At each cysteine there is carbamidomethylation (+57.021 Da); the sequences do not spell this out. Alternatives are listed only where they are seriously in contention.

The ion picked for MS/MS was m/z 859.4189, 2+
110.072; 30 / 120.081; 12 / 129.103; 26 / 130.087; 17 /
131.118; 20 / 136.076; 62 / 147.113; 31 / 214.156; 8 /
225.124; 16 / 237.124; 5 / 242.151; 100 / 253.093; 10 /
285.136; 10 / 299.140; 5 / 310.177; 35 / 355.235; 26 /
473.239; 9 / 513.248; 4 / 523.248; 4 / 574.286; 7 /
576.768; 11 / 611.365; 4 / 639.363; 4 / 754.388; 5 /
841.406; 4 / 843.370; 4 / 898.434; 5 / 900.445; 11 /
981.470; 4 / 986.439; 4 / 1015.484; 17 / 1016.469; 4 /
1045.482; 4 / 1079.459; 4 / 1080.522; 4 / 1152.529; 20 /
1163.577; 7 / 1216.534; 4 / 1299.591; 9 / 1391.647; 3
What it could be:
#1 IQLFHDSGM(ox)VTYYK [near certain, 99%]
Mods: oxidation on M9 | Chemical formula: C79H116N18O23S | Theoretical neutral mass: 1716.8181 Da | Mass error: +3.0 ppm | Intensity explained: 83% | Bond coverage: 11 of 13
Fragment assignments: y1 = 147.11; y2 = 310.18; y3 = 473.24; y4 = 574.29; y9 = 1079.46; y10 = 1216.53; b2 = 242.15; b3 = 355.24; b5 = 639.36; b6 = 754.39; b8 = 898.43; b9 = 1045.48; b9^2 = 523.25; y1-18 = 129.10; y1-17 = 130.09; y8-64 = 900.45; y10-64 = 1152.53; b2-17 = 225.12; b12-17 = 1391.65; a2 = 214.16; a5 = 611.37; int HD = 253.09; int FH = 285.14; int LFHD = 513.25; immonium H = 110.07; immonium F = 120.08; immonium Y = 136.08

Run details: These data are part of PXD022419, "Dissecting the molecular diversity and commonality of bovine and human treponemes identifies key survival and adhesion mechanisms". enzyme=trypsin. Acquisition was done on Q Exactive.